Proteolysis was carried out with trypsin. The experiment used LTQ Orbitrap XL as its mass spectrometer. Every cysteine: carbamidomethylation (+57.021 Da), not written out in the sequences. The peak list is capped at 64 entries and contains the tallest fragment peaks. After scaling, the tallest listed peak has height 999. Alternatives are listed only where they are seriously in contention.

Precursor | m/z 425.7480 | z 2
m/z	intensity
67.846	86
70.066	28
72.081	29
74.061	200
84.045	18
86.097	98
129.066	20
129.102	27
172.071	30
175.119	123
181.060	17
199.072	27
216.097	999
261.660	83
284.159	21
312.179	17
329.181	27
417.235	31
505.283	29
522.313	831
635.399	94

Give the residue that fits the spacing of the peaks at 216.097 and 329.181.
The distance between the peaks is 113.084, which fits the residue mass of leucine or isoleucine (L/I), 113.084.

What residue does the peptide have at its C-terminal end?
Arginine (R)

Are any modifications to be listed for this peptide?
No, nothing to report.

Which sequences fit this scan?
TNIPLHR, near certain

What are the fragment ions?
Imm-P 70.066, a1 74.061, Imm-L/I 86.097, y1 175.119, b2-NH3 199.072, b2 216.097, y4²⁺ 261.660, y2 312.179, b3 329.181, precursor-NH3²⁺ 417.235, y4-NH3 505.283, y4 522.313, y5 635.399

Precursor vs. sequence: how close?
-0.7 ppm, based on a calculated m/z of 425.7483.

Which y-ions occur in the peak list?
y1, y2, y4 and y5.

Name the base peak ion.
The peak at m/z 216.097 is b2: the first 2 residues (TN), charge 1+.